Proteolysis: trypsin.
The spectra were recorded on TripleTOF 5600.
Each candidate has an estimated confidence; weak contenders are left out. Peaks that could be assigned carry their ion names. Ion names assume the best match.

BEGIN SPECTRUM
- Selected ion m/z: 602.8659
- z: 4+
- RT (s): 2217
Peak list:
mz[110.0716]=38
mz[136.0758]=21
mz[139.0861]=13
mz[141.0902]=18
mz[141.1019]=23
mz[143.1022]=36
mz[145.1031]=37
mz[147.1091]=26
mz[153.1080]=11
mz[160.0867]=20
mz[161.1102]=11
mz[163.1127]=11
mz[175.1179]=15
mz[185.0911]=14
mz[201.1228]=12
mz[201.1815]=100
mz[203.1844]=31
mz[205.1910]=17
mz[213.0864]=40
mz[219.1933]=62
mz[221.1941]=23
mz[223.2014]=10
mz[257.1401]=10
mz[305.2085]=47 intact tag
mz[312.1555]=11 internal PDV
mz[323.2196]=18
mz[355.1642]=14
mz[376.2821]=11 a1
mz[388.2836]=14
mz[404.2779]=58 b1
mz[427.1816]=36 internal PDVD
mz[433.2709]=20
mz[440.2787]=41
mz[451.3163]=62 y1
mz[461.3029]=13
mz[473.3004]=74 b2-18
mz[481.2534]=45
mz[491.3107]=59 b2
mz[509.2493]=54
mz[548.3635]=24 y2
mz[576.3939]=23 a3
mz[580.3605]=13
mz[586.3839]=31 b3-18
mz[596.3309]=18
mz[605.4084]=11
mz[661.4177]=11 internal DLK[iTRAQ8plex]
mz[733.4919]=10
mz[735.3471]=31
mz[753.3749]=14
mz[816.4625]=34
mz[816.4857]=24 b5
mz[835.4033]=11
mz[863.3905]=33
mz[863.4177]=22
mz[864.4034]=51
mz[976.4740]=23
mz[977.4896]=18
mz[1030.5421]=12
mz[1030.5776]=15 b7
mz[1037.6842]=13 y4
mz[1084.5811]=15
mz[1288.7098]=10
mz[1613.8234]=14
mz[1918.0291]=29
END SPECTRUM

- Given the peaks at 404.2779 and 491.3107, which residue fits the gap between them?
  The residue mass of serine (S) is 87.0320, which matches the gap of 87.0328.

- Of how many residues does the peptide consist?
  14 residues long.

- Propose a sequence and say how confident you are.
  1. [iTRAQ8plex]-VSLPDVDLDLK[iTRAQ8plex]GPK[iTRAQ8plex] (confidence 0.99)